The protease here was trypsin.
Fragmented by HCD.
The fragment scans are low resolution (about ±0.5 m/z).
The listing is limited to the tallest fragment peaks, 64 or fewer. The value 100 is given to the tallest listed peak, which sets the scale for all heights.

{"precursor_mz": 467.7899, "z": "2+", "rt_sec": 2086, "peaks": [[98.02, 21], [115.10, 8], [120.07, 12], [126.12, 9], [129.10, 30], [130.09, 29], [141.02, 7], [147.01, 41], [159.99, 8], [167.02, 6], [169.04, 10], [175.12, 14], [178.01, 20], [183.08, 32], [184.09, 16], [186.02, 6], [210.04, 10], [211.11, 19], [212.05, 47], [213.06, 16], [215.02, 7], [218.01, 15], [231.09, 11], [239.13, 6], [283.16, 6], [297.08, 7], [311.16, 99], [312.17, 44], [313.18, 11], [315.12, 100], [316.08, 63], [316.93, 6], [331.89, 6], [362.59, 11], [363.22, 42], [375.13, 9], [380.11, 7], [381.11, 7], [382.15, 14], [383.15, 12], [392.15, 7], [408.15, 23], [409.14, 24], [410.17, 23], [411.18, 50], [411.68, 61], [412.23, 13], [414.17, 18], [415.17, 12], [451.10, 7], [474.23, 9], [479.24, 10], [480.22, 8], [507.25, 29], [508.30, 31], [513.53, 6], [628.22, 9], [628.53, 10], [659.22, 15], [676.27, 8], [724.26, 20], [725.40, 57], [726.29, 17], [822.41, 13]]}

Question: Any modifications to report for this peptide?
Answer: No.

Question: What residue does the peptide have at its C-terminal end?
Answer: Lysine [K].

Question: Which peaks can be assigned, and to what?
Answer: 147.01 y(1) +K, 218.01 y(2) +A, 315.12 y(3) +P, 414.17 y(4) +V, 724.26 y(7) +PNV, 363.22 y(7)(2+), 411.68 y(8)(2+) +P, 211.11 b(2) +IP, 129.10 y(1)-H2O, 297.08 y(3)-H2O, 183.08 a(2)

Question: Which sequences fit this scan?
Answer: IPPNVVPAK
ID confidence: high

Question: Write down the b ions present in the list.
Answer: b2.

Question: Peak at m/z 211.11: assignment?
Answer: m/z 211.11 is b(2): the first 2 residues (IP), charge 1+.

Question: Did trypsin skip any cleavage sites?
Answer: Count: 0.

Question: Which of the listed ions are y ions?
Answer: y1, y2, y3, y4, y7 and y8.